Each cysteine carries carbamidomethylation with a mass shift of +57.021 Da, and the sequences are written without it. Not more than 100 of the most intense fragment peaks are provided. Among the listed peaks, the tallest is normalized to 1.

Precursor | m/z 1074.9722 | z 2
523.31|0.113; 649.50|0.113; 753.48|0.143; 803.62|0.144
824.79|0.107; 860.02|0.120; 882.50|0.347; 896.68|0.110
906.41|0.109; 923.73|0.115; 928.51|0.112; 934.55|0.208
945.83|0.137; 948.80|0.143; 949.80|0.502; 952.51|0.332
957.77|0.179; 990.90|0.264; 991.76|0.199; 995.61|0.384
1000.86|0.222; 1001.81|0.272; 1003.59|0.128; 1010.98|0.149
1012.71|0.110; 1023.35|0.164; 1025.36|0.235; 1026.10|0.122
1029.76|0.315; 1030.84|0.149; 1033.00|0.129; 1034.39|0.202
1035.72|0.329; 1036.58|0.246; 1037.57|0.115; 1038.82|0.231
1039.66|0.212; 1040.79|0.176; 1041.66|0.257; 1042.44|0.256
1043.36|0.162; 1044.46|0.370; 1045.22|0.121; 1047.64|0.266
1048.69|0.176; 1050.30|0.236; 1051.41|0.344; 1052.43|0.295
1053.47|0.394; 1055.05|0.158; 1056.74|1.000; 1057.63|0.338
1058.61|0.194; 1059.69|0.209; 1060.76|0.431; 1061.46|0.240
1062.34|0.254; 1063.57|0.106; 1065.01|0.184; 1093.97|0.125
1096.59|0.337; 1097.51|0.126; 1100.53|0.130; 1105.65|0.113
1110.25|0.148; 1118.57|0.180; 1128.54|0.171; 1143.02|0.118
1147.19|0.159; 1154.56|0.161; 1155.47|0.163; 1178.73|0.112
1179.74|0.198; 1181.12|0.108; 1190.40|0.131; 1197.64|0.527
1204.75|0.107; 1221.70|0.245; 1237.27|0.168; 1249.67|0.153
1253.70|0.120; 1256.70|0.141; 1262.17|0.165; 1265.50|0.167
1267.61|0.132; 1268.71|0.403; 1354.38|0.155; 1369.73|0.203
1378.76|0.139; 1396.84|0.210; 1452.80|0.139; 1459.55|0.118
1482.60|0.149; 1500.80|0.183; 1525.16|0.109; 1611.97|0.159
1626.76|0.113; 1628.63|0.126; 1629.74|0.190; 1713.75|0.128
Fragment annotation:
| m/z | ion |
|---|---|
| 523.31 | y5 |
| 649.50 | b6 |
| 753.48 | y7 |
| 882.50 | y8 |
| 934.55 | b9-H2O |
| 952.51 | b9 |
| 995.61 | y9 |
| 1053.47 | b10 |
| 1096.59 | y10 |
| 1097.51 | y10 isotope |
| 1154.56 | b11 |
| 1197.64 | y11 |
| 1249.67 | b12-H2O |
| 1267.61 | b12 |
| 1268.71 | y12 |
| 1369.73 | y13 |
| 1378.76 | b13-H2O |
| 1500.80 | y14 |
| 1626.76 | b15 |
| 1629.74 | y15 |
| 1713.75 | b16 |
Call: GLDYAEMTATTLETESSN(deam)SK - 90%
PTMs: deamidation on N18
Elemental formula: C88H141N21O39S
Monoisotopic mass: 2147.9416 Da
Precursor mass error: -5.5 ppm
Bonds covered: 11 of 19
Source protein: Neurobeachin (Nbea, Q9EPN1)
Protein's organism: Mus musculus
Precursor neutral mass: 2147.930 Da

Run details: organism=Mus musculus. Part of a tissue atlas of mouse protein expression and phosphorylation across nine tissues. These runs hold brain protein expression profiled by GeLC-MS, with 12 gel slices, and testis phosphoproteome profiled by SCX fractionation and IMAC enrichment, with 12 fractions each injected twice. Sample details: run type: fraction series; material: brain; extract: whole proteome, in-gel tryptic digest; fraction: 2. The enzyme used for digestion was trypsin. The instrument was LTQ Orbitrap, and the fragmentation method was CID. The fragment scans are low resolution (about ±0.5 m/z).